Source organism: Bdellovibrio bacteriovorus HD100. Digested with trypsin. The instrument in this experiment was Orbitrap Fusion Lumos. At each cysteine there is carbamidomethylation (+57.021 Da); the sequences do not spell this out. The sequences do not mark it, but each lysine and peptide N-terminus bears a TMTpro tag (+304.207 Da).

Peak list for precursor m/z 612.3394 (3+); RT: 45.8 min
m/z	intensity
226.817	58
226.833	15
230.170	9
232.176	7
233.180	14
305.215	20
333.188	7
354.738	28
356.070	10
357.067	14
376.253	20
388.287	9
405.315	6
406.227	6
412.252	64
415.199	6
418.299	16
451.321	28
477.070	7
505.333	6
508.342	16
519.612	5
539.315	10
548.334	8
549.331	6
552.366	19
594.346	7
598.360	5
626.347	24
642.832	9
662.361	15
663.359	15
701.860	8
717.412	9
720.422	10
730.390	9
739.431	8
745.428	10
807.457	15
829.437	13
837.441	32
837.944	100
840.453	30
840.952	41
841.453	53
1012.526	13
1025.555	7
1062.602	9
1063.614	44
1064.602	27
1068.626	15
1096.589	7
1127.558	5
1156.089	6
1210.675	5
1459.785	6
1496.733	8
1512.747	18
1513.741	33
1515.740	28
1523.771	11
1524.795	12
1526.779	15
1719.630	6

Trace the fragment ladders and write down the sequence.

The precursor appears at m/z 612.3394 with charge 3+; its neutral mass is 1833.996 Da.

y series, C-terminal end first, starting from the mass of water plus a proton (19.018):
y1 451.321: +432.303 = K(+304.21)
y2 552.366: +101.045 = T
y? 1025.555: +473.189 = an open gap
y? 1096.589: +71.034 = A
Intact peptide (MH+) less the final y ion: 738.41 = an open gap

Reading the b ions from the N-terminus, with a proton (1.007) as the start:
b1 376.253: +375.246 = A with the terminal +304.21
b2 539.315: +163.062 = Y
b3 626.347: +87.032 = S
b4 739.431: +113.084 = L/I
b? 1012.526: +273.095 = possibly C(+57.02) + L/I, or S + W (order not shown)
b? 1127.558: +115.032 = D
Step from the last b ion to MH+ less water: 689.44 = an open gap

Given the precursor mass, the b ion at 1012.526 and the y ion at 1025.555 break bonds that are 202.07 apart: possibly A + M, or D + S (order not shown)
Given the precursor mass, the b ion at 1127.558 and the y ion at 552.366 break bonds that are 156.09 apart: R

Sequence with mass gaps: AYSLA<gap 202.07>DRTK. Leu and Ile weigh the same, so both are written L.

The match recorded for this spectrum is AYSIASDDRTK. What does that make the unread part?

The gap of 202.07 is SD, calculated 202.059.
Whole peptide: calculated 1834.008 Da, measured 1833.996.

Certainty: 0.90
What each peak is: 305.22: intact tag | 354.74: y3^2 | 376.25: b1 | 412.25: y4^2 | 451.32: y1 | 539.32: b2 | 552.37: y2 | 626.35: b3 | 730.39: y10^2 | 739.43: b4 | 1012.53: b7 | 1025.56: y6 | 1096.59: y7 | 1127.56: b8